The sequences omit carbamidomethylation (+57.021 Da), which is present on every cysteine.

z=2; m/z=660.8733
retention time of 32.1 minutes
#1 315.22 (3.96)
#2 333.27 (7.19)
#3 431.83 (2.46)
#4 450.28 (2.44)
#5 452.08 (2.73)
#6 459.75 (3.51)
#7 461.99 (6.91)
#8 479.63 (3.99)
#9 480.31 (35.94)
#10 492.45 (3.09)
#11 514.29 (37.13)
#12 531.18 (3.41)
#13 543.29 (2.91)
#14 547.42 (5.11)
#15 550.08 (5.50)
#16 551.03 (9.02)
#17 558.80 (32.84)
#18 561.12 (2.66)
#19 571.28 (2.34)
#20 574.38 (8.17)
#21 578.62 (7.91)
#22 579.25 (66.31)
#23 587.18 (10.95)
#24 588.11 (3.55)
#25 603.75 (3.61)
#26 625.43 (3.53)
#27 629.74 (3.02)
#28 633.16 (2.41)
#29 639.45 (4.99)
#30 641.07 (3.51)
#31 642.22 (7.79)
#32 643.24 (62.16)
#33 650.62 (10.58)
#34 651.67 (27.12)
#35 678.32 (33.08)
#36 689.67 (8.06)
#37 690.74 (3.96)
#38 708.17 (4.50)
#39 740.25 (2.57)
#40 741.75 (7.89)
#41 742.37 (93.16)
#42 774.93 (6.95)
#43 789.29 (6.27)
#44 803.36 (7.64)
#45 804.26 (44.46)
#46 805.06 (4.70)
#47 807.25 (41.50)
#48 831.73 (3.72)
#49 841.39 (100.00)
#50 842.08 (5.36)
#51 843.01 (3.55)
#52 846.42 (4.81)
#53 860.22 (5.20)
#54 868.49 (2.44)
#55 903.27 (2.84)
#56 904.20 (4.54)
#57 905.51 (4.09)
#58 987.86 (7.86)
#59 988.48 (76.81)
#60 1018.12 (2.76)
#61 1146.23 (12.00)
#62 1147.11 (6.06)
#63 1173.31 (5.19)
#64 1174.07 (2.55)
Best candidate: FGKFVVEPLER (confident)
Modified residues: none
Molecular formula: C63H97N15O16
Mass error: +6.3 ppm
Matched intensity: 69%
Cleavages seen: 7 of 10
Organism: Trichococcus patagoniensis
Observed mass: 1319.732 Da
Matched peaks: {"315.22": "b3-H2O", "480.31": "b4", "514.29": "y4", "558.80": "y9++", "579.25": "b5", "587.18": "y10++", "643.24": "y5", "651.67": "p-H2O++", "678.32": "b6", "742.37": "y6", "789.29": "b7-H2O", "807.25": "b7", "841.39": "y7", "988.48": "y8"}

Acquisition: The biological material was derived from Trichococcus patagoniensis. The sample: strain: DSM 18806T; material: cells; treatment: growth at 30 °C; extract: French press lysate, in-gel tryptic digest; fraction: gel slice b. Protein digestion was performed with trypsin. The peptide ions were fragmented by CID; the mass spectrometer was LTQ Orbitrap. Fragments were measured at unit resolution, so match them within 0.5 m/z.